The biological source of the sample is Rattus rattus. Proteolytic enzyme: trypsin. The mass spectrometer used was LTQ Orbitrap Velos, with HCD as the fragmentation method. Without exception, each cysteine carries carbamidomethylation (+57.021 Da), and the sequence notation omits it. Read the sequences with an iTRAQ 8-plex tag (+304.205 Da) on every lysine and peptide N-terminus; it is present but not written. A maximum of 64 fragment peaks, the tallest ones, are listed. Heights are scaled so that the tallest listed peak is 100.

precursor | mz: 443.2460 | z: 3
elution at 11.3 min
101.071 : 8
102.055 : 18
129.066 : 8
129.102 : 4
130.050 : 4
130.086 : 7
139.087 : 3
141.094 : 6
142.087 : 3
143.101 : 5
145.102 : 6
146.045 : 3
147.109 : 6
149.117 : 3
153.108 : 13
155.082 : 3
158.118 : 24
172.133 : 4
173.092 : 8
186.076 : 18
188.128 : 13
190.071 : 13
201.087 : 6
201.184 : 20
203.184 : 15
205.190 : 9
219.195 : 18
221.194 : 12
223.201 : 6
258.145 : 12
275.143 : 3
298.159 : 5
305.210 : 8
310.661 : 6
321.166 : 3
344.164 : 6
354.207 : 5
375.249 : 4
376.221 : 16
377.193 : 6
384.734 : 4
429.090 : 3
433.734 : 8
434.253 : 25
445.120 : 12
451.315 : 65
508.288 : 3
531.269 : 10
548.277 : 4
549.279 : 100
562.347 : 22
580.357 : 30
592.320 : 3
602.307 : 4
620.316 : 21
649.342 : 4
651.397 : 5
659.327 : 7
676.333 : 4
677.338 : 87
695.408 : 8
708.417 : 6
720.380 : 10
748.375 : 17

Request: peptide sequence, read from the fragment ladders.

Precursor m/z 443.2460, charge 3+, neutral mass 1326.716 Da.

y series, reading in from the C-terminus, initial value water plus a proton (19.018):
y1 451.315: +432.297 = K(+304.21)
y2 580.357: +129.042 = E
y3 651.397: +71.040 = A
y4 708.417: +57.020 = G
From the end of the y ladder to the whole peptide (MH+): 619.31 = an unassigned stretch

b ladder as read from the N-terminus, with a proton (1.007) as the base:
b1 434.253: +433.246 = E with the terminal +304.21
b2 549.279: +115.026 = D
b3 620.316: +71.037 = A
b4 677.338: +57.022 = G
b5 748.375: +71.037 = A
Interval from the last b ion to the full peptide (MH+ less H2O): 561.34 = a gap that could be E + K(+304.21)

Calculated mass 1326.724 Da; matched peptide EDAGAEK.

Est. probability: 0.99
Marked peaks:
101.071 → int AG-CO
102.055 → Imm-E
129.066 → int AG
173.092 → int AE-CO
201.087 → int AE
305.210 → tag ion
434.253 → b1
451.315 → y1
531.269 → b2-H2O
549.279 → b2
562.347 → y2-H2O
580.357 → y2
592.320 → a3
602.307 → b3-H2O
620.316 → b3
649.342 → a4
651.397 → y3
659.327 → b4-H2O
677.338 → b4
708.417 → y4
720.380 → a5
748.375 → b5